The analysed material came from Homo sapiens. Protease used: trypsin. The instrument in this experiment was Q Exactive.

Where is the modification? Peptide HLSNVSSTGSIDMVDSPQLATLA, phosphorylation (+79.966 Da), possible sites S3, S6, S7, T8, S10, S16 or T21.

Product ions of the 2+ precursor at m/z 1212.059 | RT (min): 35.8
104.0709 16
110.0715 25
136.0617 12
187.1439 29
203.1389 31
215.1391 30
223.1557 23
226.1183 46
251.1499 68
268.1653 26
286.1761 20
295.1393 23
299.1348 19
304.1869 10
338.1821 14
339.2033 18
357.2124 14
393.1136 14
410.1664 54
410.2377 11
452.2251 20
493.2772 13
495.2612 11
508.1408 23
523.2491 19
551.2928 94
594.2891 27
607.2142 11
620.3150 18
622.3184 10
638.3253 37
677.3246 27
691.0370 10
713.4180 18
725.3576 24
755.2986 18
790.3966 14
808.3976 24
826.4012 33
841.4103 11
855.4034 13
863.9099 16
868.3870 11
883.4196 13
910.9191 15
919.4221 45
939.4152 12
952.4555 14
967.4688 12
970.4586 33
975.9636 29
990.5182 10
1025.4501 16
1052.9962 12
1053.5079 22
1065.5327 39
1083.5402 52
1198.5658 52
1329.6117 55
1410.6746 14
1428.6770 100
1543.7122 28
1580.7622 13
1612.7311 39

The site is S16: HLSNVSSTGSIDMVDS(ph)PQLATLA. Modification at S16 explains y3 at 304.1869 and y7 at 713.4180; modification at T21 does not. Checked against b11 at 1083.5402, b13 at 1329.6117 and b14 at 1428.6770: S16 fits, no fit for S10. The modification must be on S16, not on T8, to fit b11 at 1083.5402, b13 at 1329.6117 and b14 at 1428.6770.

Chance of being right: 99%
Peak assignments:
1428.6770	b14
551.2928	b5
251.1499	b2
1329.6117	b13
1083.5402	b11
1198.5658	b12
226.1183	int(PQ)
919.4221	b18-H3PO4 2+
1065.5327	b11-H2O
1612.7311	b16-H3PO4
638.3253	b6
970.4586	b10
826.4012	b8
203.1389	y2
215.1391	int(TL)
975.9636	b19-H3PO4 2+
187.1439	int(TL-CO)
1543.7122	b15
110.0715	H immonium
725.3576	b7
808.3976	b8-H2O
223.1557	a2
508.1408	int(DS(ph)PQ)
452.2251	b4
286.1761	y3-H2O
620.3150	b6-H2O
713.4180	y7
339.2033	int(PQL)
393.1136	int(S(ph)PQ)
952.4555	b10-H2O
1410.6746	b14-H2O
357.2124	y4-H2O
338.1821	b3
883.4196	b9
410.2377	int(PQLA)
304.1869	y3